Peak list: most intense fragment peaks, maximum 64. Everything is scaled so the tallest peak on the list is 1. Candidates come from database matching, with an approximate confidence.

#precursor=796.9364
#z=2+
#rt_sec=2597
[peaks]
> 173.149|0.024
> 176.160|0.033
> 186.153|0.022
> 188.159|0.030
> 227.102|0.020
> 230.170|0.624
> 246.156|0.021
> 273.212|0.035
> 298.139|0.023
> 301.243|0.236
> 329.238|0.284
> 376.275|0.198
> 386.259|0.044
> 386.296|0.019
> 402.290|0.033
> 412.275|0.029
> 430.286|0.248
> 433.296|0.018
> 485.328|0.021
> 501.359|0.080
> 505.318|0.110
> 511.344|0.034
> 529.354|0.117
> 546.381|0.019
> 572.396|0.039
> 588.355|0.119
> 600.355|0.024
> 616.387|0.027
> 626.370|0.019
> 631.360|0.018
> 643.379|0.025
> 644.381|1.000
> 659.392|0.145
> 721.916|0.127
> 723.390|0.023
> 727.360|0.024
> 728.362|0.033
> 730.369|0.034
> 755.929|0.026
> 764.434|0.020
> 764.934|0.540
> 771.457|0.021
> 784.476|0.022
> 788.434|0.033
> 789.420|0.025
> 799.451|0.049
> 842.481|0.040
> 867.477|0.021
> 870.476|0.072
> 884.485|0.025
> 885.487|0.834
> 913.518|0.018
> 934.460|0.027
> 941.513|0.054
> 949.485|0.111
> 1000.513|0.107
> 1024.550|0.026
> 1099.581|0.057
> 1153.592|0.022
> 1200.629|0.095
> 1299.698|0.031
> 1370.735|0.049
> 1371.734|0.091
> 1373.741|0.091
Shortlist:
1. [+229.1629]-VTVDPEAM[+15.9949]EK[+229.1629] (prob. 0.99)
Modifications: a TMT 6/10/11-plex tag on the N-terminus, oxidation on M8 and a TMT 6/10/11-plex tag on K10; Error: +3.1 ppm; Share of listed intensity explained: 83%; Bond coverage: 8 of 9; Protein match: Vesicle-fusing ATPase 1 (comt, P46461); Residues: 463-472; Taxon: Drosophila melanogaster; Neutral mass: 1591.858 Da
Annotation: 227.102 internal-PE; 230.170 whole tag; 298.139 internal-PEA; 301.243 a1; 329.238 b1; 376.275 y1; 402.290 a2; 412.275 b2-18; 430.286 b2; 501.359 a3; 505.318 y2; 511.344 b3-18; 529.354 b3; 588.355 y3-64; 616.387 a4; 626.370 b4-18; 644.381 b4; 659.392 y4-64; 723.390 y4; 764.934 parent-64^2; 788.434 y5-64; 842.481 a6; 870.476 b6; 885.487 y6-64; 913.518 a7; 941.513 b7; 949.485 y6; 1000.513 y7-64; 1024.550 b8-64; 1099.581 y8-64; 1153.592 b9-64; 1200.629 y9-64

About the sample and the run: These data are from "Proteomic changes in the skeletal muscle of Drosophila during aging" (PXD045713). Species: Drosophila melanogaster. Sample conditions: run type: fraction series; strain: w1118; material: thorax (skeletal muscle), male; mixed conditions: age 1 week and 8 weeks; fraction: 10. Protein digestion was performed with trypsin. Fragmentation by HCD; spectra measured on Orbitrap Fusion.